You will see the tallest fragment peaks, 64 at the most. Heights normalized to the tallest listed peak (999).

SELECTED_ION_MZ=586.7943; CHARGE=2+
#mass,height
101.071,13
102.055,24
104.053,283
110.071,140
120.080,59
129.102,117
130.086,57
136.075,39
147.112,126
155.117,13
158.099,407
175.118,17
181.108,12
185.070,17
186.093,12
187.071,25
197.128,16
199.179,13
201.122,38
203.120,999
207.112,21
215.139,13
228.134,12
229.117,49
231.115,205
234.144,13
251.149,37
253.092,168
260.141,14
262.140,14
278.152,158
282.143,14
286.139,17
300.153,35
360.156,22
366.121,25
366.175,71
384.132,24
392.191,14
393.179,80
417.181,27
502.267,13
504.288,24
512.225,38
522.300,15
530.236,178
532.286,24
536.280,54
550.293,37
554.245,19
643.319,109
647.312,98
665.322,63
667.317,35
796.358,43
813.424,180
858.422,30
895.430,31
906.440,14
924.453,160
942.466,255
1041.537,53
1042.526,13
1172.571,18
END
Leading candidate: MVEGLLHDMK
Estimated confidence: 0.99
Close rivals: nothing close
Monoisotopic mass: 1171.5730 Da | Mass error: +0.9 ppm | Bonds covered: 9 of 9 | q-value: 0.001 | Precursor neutral mass: 1171.574 Da | Residues the ladder does not order: none
Interpreted peaks: [(102.055, "Imm-E"), (104.053, "Imm-M"), (110.071, "Imm-H"), (129.102, "y1-H2O"), (130.086, "y1-NH3"), (147.112, "y1"), (187.071, "int EG"), (201.122, "int VE-CO"), (203.120, "a2"), (229.117, "int VE"), (231.115, "b2"), (251.149, "int LH"), (253.092, "int HD"), (260.141, "y2-H2O"), (278.152, "y2"), (282.143, "int EGL-H2O"), (286.139, "int VEG"), (300.153, "int EGL"), (360.156, "b3"), (366.175, "int LHD"), (384.132, "int HDM"), (393.179, "y3"), (417.181, "b4"), (512.225, "y4-H2O"), (530.236, "y4"), (643.319, "y5"), (813.424, "y7"), (895.430, "b8"), (924.453, "y8-H2O"), (942.466, "y8"), (1041.537, "y9"), (1172.571, "parent")]

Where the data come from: Proteins were subjected to digestion with trypsin. Mass spectrometer used: Q Exactive. The peak lists were processed by MaxQuant, which moves fragments of known charge to their 1+ m/z.